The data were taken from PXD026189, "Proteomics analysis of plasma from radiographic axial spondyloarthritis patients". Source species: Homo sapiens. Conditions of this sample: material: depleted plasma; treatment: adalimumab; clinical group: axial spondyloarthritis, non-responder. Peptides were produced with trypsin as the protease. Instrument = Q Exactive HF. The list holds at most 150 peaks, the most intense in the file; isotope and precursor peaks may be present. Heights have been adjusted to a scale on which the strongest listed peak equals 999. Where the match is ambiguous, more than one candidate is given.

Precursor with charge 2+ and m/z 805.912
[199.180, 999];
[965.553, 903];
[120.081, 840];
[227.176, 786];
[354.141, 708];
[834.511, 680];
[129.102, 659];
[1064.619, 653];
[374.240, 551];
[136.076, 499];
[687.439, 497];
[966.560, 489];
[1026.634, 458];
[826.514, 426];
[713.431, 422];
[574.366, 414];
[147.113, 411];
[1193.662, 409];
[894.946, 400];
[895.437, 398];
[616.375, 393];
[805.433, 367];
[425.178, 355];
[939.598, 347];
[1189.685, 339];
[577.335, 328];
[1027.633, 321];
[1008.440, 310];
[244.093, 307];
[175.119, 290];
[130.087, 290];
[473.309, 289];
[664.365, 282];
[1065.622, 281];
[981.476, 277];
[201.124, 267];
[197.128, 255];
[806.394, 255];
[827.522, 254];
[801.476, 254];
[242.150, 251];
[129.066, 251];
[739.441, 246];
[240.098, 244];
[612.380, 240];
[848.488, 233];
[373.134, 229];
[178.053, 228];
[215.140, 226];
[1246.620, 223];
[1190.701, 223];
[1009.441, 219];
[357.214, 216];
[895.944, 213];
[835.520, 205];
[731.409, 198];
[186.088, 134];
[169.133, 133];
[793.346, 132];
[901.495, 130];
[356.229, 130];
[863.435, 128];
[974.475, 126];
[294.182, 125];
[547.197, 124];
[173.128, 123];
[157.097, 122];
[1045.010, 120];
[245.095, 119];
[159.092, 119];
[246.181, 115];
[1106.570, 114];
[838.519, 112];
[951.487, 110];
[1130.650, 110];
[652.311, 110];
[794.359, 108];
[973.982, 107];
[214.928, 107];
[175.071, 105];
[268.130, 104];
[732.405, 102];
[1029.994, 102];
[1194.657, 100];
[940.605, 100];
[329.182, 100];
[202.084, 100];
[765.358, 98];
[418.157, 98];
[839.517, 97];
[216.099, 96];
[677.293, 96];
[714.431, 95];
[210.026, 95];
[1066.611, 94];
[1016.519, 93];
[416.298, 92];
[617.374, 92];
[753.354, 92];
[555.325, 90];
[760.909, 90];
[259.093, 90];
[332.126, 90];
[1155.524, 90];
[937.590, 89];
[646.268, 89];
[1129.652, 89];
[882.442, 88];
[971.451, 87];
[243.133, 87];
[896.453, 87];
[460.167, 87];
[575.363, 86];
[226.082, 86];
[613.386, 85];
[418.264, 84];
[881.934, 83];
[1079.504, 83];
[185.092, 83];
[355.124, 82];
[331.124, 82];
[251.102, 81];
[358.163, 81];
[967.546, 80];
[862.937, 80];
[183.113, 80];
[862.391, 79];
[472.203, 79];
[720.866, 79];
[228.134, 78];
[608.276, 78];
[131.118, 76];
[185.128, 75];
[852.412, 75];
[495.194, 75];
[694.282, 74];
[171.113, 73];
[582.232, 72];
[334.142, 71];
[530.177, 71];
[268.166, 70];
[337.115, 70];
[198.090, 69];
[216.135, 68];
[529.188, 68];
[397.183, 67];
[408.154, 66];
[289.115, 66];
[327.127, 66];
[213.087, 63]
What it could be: {"SSNEEVMFLTVQVK": "high"}
Mods: none | Formula: C70H115N17O24S | Calculated mass: 1609.8022 Da | Backbone bonds with an ion: 11 of 13 | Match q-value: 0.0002 | Protein's organism: Homo sapiens | Precursor neutral mass: 1609.809 Da | Peptide ends: one end was not made by the enzyme
Fragment matches:
F immonium 120.081
y1-18 129.102
y1-17 130.087
y1 147.113
b2 175.071
y2 246.181
b3 289.115
internal TVQ 329.182
internal SNE 331.124
internal NEE-18 355.124
y3-18 356.229
y3-17 357.214
internal EEV 358.163
internal NEE 373.134
y3 374.240
b4 418.157
internal SNEE 460.167
internal NEEV 472.203
y4 473.309
b5-18 529.188
b5-17 530.177
b5 547.197
b6 646.268
y6 687.439
y7 834.511
y7 13C 835.520
y8 965.553
y8 13C 966.560
y9 1064.619
y9 13C 1065.622
y10 1193.662
y10 13C 1194.657